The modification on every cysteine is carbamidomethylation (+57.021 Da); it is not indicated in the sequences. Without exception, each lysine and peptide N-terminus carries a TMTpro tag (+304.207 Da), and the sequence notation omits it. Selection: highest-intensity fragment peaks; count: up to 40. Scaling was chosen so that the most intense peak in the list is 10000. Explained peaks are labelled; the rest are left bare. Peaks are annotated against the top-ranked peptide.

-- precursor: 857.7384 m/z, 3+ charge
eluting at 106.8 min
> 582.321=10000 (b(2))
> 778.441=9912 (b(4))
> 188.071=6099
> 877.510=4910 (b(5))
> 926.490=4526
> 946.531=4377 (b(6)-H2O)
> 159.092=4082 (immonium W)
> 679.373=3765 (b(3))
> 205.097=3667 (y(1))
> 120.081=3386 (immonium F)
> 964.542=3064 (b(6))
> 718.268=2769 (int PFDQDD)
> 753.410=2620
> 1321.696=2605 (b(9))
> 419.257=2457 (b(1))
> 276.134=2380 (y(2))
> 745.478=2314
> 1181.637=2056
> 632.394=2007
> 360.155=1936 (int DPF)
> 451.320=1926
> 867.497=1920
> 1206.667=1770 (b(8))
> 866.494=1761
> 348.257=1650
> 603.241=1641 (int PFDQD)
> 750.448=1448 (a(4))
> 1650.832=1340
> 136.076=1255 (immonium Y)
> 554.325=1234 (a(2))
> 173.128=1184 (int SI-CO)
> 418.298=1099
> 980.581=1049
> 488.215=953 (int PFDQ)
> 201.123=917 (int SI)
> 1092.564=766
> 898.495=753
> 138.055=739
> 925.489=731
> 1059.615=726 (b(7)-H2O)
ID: NYPVVSIEDPFDQDDWAAW
Confidence in the match: confident, 99%
Other possibilities: nothing close
Modified residues: only the fixed ones | Mass error: +0.3 ppm | Intensity explained: 68% | Cleavages seen: 10 of 18 | Source protein: Gamma-enolase (Eno2, P07323) | Protein's organism: Rattus norvegicus | Termini: one end was not made by the enzyme | Order not shown by the fragments: I7-E8, P10-A17

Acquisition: The sample was obtained from Rattus norvegicus. Sample conditions: material: hippocampus; time: aged (70 weeks old at start); tmt mix: ethanol gavage and water gavage rats; fraction: 17. Enzymatic digestion was performed using trypsin. The instrument was Q Exactive HF.